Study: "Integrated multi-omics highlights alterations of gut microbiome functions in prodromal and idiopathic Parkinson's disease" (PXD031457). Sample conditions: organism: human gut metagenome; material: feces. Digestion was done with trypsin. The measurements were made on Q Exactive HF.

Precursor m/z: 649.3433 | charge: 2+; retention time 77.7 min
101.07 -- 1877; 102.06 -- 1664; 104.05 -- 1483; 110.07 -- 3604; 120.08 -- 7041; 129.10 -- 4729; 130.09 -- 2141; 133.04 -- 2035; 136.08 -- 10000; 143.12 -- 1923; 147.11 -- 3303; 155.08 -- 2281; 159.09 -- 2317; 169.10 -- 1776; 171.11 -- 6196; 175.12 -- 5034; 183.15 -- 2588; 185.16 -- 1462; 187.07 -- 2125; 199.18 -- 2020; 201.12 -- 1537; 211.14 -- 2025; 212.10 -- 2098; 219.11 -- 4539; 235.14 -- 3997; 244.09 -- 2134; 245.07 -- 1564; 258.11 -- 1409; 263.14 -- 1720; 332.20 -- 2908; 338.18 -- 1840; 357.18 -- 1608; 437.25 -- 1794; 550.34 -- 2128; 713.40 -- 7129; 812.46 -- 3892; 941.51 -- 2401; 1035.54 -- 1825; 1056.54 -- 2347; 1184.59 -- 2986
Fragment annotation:
y1: 175.12
y2: 338.18
y3: 437.25
y4: 550.34
y5: 713.40
y6: 812.46
y8: 1056.54
y10: 1184.59
b2: 171.11
a2: 143.12
int. GAE: 258.11
immonium E: 102.06
immonium Y: 136.08
Sequences that fit:
- LGAEN(deam)VYIVYR 0.75
- LGAN(deam)EVYIVYR 0.20
Two adjacent residues could be the other way round.
Neutral mass: 1296.672 Da